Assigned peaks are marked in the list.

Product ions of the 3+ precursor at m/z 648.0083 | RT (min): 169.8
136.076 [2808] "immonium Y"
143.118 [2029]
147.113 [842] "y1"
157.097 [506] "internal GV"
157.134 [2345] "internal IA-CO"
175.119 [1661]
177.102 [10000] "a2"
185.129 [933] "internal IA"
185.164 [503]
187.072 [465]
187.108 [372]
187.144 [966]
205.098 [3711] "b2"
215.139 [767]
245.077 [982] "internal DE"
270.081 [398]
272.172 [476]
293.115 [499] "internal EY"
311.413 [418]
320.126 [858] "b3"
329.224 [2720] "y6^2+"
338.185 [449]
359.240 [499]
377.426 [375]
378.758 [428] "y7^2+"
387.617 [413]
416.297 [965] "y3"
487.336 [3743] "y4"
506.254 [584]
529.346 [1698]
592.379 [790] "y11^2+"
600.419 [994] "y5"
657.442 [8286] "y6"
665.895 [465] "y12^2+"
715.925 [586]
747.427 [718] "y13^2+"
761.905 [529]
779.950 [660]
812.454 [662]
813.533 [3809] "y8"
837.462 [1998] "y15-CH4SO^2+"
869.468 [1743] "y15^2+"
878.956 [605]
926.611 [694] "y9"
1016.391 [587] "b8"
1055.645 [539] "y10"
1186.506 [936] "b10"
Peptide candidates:
#1 GFDEYM(+15.99)KELGVGIALRK - secure, 99%
Mods: oxidation on M6 | Formula: C87H140N22O26S | Monoisotopic mass: 1941.0030 Da | Mass error: +0.0 ppm | Intensity explained: 78% | Cleavages seen: 14 of 16 | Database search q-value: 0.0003 | Observed mass: 1941.003 Da | Residues whose order the peaks leave open: G1-F2, L15-R16

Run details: The digestion used trypsin. Source instrument: Q Exactive.